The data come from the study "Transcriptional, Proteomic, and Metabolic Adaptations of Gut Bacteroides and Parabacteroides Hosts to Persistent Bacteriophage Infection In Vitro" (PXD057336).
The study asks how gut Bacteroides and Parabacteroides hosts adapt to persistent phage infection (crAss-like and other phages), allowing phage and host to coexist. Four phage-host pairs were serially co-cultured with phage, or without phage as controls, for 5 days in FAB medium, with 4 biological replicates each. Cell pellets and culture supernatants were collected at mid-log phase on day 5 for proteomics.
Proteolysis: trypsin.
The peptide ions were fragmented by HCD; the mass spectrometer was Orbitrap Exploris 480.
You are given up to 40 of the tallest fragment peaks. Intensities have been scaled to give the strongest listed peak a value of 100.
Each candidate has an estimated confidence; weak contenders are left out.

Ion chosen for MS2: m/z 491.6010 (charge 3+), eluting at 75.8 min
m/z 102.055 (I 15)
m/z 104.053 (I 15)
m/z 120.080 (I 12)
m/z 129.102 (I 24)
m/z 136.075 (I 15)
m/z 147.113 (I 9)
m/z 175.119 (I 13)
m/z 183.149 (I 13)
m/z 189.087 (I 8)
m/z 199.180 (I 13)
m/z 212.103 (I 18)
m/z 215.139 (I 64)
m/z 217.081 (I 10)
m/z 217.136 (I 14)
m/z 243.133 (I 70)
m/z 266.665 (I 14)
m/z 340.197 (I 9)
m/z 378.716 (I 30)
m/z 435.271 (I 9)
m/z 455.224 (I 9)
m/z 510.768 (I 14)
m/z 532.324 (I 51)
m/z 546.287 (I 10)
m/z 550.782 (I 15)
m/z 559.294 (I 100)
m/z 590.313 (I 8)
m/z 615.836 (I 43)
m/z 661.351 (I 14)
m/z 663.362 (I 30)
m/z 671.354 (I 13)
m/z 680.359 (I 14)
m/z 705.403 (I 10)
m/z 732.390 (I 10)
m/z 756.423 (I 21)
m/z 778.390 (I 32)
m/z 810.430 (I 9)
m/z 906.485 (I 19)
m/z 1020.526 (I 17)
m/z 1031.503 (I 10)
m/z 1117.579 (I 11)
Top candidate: IELPNKDMPFLR
Certainty: 99%
Lower-ranked matches: none
Elemental formula: C67H109N17O18S; Theoretical neutral mass: 1471.7857 Da; Share of listed intensity explained: 74%; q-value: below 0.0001; Observed mass: 1471.781 Da; Stretches of unproven order: F10-L11
Peak assignments: 102.055: immonium E | 104.053: immonium M | 120.080: immonium F | 175.119: y1 | 212.103: int PN | 215.139: a2 | 243.133: b2 | 266.665: y4++ | 340.197: int PNK | 435.271: y3 | 455.224: int PNKD | 510.768: y8++ | 532.324: y4 | 550.782: y9-NH3++ | 559.294: y9++ | 615.836: y10++ | 663.362: y5 | 671.354: y11-H2O++ | 680.359: y11++ | 778.390: y6 | 810.430: b7 | 906.485: y7 | 1020.526: y8 | 1117.579: y9